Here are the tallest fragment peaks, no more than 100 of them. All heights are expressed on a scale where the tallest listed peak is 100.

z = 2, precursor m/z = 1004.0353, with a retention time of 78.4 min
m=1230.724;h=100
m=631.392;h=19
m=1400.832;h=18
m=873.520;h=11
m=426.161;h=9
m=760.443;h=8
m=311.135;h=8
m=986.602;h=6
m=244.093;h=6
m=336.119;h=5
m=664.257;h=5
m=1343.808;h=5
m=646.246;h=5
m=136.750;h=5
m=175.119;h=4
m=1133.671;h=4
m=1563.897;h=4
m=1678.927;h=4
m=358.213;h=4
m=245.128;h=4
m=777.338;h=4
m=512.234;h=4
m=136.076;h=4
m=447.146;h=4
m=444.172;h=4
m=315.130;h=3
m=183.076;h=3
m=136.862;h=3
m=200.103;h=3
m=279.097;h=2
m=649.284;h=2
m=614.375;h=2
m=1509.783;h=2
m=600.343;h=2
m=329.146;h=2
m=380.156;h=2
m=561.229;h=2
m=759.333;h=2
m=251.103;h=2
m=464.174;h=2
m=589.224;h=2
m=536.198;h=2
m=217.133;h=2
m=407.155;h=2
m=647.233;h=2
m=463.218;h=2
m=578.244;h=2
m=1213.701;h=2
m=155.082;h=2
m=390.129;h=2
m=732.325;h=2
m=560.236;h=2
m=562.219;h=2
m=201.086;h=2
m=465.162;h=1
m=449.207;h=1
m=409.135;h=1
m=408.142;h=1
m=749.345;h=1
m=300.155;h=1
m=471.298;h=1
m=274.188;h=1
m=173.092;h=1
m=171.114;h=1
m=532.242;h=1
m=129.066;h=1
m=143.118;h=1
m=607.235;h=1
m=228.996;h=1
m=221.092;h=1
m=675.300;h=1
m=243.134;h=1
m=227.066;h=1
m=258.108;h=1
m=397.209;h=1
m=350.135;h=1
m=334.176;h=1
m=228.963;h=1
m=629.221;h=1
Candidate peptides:
1. EAQDYGLPFIIEPLFVR (99%)
Modified residues: none
Molecular formula: C96H143N21O26
Monoisotopic mass: 2006.0513 Da
Matched peaks: 1230.72 [y10] | 631.39 [y5] | 1400.83 [y12] | 873.52 [y7] | 426.16 [b4-H2O] | 311.14 [b3-H2O] | 986.60 [y8] | 244.09 [internal QD] | 336.12 [internal DYG] | 664.26 [b6] | 1343.81 [y11] | 646.25 [b6-H2O] | 175.12 [y1] | 1133.67 [y9] | 1563.90 [y13] | 1678.93 [y14] | 358.21 [internal LPF] | 245.13 [internal PF] | 777.34 [b7] | 136.08 [Y immonium] | 444.17 [b4] | 315.13 [internal AQD] | 183.08 [b2-H2O] | 200.10 [internal AQ] | 279.10 [internal DY] | 600.34 [internal PFIIE] | 329.15 [b3] | 759.33 [b7-H2O] | 251.10 [internal DY-CO] | 464.17 [internal QDYG] | 589.22 [b5-H2O] | 217.13 [internal PF-CO] | 407.16 [internal QDY] | 647.23 [b6-NH3] | 1213.70 [y10-NH3] | 201.09 [b2] | 449.21 [internal DYGL] | 749.35 [a7] | 471.30 [internal LPFI] | 274.19 [y2] | 173.09 [a2] | 171.11 [internal GL] | 143.12 [internal GL-CO] | 607.24 [b5] | 221.09 [internal YG] | 243.13 [internal IE] | 334.18 [internal YGL]

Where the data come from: Sample conditions: organism: Metallosphaera javensis and Candidatus Micrarchaeota ARM-1; material: whole cells; treatment: co-culture with symbiont ARM-1. Digest: trypsin. Acquired on Orbitrap Exploris 480 with HCD.